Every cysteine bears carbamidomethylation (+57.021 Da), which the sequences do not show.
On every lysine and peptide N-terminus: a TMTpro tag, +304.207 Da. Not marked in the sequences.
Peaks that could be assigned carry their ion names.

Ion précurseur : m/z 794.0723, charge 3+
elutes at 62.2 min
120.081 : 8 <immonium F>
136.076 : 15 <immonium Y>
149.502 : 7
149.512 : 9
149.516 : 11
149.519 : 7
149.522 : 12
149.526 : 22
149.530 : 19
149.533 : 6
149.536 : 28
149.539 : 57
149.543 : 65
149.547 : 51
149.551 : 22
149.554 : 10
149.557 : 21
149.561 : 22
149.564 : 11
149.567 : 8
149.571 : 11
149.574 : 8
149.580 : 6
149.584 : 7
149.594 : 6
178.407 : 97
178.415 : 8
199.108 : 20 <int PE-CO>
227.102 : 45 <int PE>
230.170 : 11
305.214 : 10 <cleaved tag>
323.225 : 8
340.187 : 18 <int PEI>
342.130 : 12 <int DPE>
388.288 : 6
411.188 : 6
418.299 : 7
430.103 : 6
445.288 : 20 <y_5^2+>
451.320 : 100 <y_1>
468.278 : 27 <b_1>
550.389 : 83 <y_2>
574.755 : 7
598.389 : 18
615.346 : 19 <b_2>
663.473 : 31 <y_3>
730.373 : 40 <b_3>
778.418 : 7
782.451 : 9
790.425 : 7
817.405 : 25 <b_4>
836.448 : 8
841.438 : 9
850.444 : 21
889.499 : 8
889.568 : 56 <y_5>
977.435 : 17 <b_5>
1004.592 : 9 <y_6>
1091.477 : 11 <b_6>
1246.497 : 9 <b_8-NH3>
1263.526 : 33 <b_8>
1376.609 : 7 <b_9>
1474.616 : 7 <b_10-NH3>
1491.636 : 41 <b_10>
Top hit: YFDSCNGDLDPEIVK
Confidence: very strong
Runners-up: n/a
Mods: only the fixed ones
Elemental formula: C93[13C]14H164N20[15N]4O34S
Monoisotopic mass: 2379.1914 Da
Bonds covered: 12 of 14
From protein: Cyclin-dependent kinase 5 (CDK5, Q00535)
Position in protein: 90-104
Neutral mass: 2379.195 Da

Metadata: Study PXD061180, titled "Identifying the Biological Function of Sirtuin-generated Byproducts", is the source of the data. Taxonomy: Homo sapiens. Conditions of this sample: strain: HCT116; material: cell lysate; extract: soluble fraction after 48-58 °C heat gradient; multiplexed treatments: water control, O-acetyl-ADP-ribose, ADP-ribose, nicotinamide, NAD, AMP (1 mM each). Proteolysis: trypsin. Mass spectrometer Orbitrap Fusion Lumos, fragmentation HCD.